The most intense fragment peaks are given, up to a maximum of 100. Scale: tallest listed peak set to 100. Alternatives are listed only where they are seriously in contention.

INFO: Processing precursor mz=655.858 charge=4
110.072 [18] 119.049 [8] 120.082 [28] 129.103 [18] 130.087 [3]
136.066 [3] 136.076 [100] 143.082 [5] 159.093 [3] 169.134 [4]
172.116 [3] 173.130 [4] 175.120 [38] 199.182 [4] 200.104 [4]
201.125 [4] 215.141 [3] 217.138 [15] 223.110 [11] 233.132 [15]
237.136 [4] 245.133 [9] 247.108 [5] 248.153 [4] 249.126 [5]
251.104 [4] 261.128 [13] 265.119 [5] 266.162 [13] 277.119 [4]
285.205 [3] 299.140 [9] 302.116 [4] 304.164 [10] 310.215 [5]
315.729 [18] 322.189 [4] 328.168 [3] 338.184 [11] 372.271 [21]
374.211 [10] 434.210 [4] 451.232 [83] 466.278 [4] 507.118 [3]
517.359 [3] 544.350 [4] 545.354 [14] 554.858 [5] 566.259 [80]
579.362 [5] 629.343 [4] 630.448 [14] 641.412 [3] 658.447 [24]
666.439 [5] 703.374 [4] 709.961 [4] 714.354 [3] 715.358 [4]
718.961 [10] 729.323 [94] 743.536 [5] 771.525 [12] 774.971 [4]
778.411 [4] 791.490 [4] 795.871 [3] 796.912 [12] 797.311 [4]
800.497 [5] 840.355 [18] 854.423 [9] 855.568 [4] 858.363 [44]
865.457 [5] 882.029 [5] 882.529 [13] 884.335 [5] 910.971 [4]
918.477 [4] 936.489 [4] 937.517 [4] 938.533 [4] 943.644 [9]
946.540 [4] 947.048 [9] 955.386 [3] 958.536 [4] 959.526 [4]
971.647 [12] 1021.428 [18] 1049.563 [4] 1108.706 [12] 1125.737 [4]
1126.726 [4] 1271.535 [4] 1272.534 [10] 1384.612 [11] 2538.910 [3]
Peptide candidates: {"KRLFLLTVHKLSYYEYDFER": "99%"}
Taxon: Homo sapiens
Order not fixed by the main ion series: K1-R2, L3-F4, T7-V8
Matched peaks: [(175.12, "y_1"), (304.16, "y_2"), (451.23, "y_3"), (566.26, "y_4"), (729.32, "y_5"), (858.36, "y_6"), (1021.43, "y_7"), (1271.54, "y_9"), (1384.61, "y_10"), (285.21, "b_2"), (545.35, "b_4"), (658.45, "b_5"), (771.53, "b_6"), (971.65, "b_8"), (1108.71, "b_9"), (554.86, "b_9++"), (718.96, "b_12++"), (800.50, "b_13++"), (882.03, "b_14++"), (946.54, "b_15++"), (434.21, "y_3-NH3"), (840.36, "y_6-H2O"), (641.41, "b_5-NH3"), (666.44, "b_11-H2O++"), (709.96, "b_12-H2O++"), (791.49, "b_13-H2O++"), (517.36, "a_4"), (630.45, "a_5"), (743.54, "a_6"), (943.64, "a_8"), (173.13, "internal TV-CO"), (201.13, "internal TV"), (215.14, "internal LT"), (223.11, "internal SY-CO"), (237.14, "internal VH"), (249.13, "internal FE-CO"), (251.10, "internal SY"), (266.16, "internal HK"), (277.12, "internal FE"), (338.18, "internal TVH"), (466.28, "internal TVHK"), (110.07, "H immonium"), (120.08, "F immonium"), (136.08, "Y immonium"), (947.05, "b_15++ isotope")]

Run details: The sample was taken from Homo sapiens. Proteolysis was carried out with trypsin. Ions fragmented via HCD.